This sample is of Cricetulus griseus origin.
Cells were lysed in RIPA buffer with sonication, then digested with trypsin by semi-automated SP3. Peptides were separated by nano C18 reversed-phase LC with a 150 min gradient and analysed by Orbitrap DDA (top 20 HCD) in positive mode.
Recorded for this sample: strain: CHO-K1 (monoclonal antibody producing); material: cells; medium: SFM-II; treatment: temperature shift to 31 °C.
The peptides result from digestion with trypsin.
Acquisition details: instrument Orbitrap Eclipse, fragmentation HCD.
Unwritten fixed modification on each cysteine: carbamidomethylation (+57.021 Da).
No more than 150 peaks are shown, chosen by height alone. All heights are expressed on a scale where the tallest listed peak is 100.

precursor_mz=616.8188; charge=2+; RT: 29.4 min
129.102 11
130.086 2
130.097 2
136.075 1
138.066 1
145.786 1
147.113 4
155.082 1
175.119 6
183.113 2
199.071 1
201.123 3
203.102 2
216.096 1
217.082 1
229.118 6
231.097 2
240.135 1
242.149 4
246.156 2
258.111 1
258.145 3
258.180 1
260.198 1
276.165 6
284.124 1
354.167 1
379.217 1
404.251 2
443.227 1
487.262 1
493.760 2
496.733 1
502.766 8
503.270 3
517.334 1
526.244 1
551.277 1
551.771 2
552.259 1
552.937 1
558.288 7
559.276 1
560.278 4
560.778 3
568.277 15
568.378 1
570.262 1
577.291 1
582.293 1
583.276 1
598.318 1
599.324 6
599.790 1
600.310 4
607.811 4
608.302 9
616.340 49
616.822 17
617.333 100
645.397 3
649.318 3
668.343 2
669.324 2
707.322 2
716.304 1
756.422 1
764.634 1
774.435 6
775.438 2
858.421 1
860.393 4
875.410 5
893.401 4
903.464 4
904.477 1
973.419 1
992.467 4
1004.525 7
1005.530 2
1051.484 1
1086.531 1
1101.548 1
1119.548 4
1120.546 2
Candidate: LDTEEQLKEK
Assignment confidence: 99%
Could also be: n/a
Mods: none
Monoisotopic mass: 1231.6296 Da
Precursor error: -5.3 ppm
Matched intensity: 30%
Bond coverage: 7 of 9
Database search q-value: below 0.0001
Observed mass: 1231.623 Da
Residues whose order the peaks leave open: T3-E4, K8-E9
Explained peaks: y1 = 147.11, y3 = 404.25, y4 = 517.33, y5 = 645.40, y6 = 774.44, y8 = 1004.53, y8^2 = 502.77, y9 = 1119.55, y9^2 = 560.28, b2 = 229.12, b6 = 716.30, b9 = 1086.53, y1-18 = 129.10, y1-17 = 130.09, y2-18 = 258.15, y6-18 = 756.42, y8-18^2 = 493.76, y9-18 = 1101.55, y9-18^2 = 551.28, y9-17^2 = 551.77, a2 = 201.12, precursor-18^2 = 607.81, precursor-17^2 = 608.30, precursor^2 = 616.82, y8^2 isotope = 503.27, y9^2 isotope = 560.78, y6 isotope = 775.44, y8 isotope = 1005.53, y9 isotope = 1120.55